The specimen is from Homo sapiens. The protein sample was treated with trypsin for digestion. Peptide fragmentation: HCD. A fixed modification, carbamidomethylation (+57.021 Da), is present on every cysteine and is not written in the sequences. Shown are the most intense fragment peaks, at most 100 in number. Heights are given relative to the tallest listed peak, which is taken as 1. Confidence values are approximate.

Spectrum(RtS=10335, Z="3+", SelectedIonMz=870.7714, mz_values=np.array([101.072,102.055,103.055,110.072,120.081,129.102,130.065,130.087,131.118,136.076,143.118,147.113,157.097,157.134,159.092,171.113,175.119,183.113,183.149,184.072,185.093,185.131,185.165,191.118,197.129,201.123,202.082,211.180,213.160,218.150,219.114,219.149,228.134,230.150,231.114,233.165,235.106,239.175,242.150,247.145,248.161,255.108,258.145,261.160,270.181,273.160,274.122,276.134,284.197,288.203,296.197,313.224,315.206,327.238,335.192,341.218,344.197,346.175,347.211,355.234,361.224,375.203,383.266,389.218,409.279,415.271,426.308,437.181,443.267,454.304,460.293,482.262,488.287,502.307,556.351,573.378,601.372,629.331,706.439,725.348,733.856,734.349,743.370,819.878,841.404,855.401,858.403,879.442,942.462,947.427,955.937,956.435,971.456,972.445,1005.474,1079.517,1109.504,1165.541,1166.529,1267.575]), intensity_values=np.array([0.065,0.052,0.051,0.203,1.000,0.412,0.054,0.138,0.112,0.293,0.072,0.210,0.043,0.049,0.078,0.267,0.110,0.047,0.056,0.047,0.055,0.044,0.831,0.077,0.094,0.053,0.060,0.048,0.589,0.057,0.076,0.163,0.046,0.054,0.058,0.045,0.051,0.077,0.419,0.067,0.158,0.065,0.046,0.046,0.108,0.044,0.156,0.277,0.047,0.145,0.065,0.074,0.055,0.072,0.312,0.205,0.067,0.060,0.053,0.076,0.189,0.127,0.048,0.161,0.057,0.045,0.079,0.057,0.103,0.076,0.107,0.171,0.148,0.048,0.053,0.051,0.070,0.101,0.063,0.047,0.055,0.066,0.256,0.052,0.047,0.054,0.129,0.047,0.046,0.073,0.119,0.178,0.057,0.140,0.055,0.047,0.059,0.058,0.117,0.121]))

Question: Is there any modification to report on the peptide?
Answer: Affirmative: deamidation on N20.

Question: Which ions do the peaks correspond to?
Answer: 120.081 (imm F), 185.165 (a2), 213.160 (b2), 242.150 (internal LGA), 129.102 (y1-H2O), 335.192 (y3), 276.134 (internal GAF), 171.113 (internal LG), 743.370 (y6), 147.113 (y1), 341.218 (internal VLGA), 110.072 (imm H), 956.435 (y19^2 M+1), 482.262 (y4), 219.149 (internal FV-CO), 389.218 (internal LGAF), 248.161 (y2), 972.445 (y8), 130.087 (y1-NH3), 858.403 (y7), 375.203 (internal GAFV), 1267.575 (y11), 955.937 (y19^2), 1166.529 (y10), 270.181 (internal VLG), 629.331 (y5), 426.308 (a5), 191.118 (internal AF-CO), 454.304 (b5), 219.114 (internal AF), 947.427 (y19-NH3^2), 143.118 (internal LG-CO), 601.372 (b6), 247.145 (internal FV), 734.349 (y13^2), 202.082 (internal NS), 1109.504 (y9), 1005.474 (y20^2), 855.401 (y16^2), 230.150 (y2-H2O), 201.123 (internal SL), 819.878 (y15^2), 573.378 (a6), 383.266 (b4), 184.072 (internal NS-H2O), 183.113 (internal SL-H2O), 157.097 (internal VG)

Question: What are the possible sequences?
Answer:
1. LVLGAFVGGSAGNSLTGHNN(+0.98)NFFSTK - 90%
2. LVLGAFVGGSAGNSLTGHNNN(+0.98)FFSTK - 5%
The peaks do not settle the modification site.

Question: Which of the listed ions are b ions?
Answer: b2, b4, b5 and b6.

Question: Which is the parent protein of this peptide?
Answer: Ficolin-1 (FCN1, O00602), residues 234 to 259.